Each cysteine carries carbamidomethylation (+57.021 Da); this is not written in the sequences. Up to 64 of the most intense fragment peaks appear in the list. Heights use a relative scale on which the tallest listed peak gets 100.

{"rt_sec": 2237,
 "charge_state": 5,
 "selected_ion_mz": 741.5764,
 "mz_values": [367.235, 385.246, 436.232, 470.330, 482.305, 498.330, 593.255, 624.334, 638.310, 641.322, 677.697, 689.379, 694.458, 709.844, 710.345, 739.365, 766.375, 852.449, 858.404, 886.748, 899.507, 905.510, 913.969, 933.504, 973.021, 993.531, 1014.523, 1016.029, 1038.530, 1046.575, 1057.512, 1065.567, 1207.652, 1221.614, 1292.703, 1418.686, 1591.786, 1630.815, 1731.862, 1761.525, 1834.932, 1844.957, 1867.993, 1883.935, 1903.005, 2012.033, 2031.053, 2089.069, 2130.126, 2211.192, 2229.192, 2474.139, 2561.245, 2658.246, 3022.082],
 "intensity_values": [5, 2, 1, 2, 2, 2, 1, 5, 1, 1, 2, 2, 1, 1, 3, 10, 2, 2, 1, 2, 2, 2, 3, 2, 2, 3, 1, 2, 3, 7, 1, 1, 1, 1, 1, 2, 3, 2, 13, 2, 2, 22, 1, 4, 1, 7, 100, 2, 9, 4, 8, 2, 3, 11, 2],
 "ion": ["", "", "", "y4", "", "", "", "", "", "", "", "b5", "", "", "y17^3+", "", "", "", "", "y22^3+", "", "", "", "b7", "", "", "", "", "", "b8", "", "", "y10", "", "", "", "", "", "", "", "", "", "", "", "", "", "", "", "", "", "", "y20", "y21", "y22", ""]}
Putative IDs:
1) KFHYLPFLPSTEDVYDCRVEHWGLDEPLLK [highly likely, 90%]
PTMs: only the fixed ones
Error: +7.4 ppm
Explained intensity: 12%
Bond coverage: 8 of 29
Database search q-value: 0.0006
Order not fixed by the main ion series: K1-L5, P6-F7, T11-D13, V14-E20, H21-E26, P27-K30

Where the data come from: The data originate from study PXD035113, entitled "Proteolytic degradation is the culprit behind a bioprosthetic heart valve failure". Organism: Homo sapiens. Cleavage enzyme: trypsin. The mass spectrometer was maXis.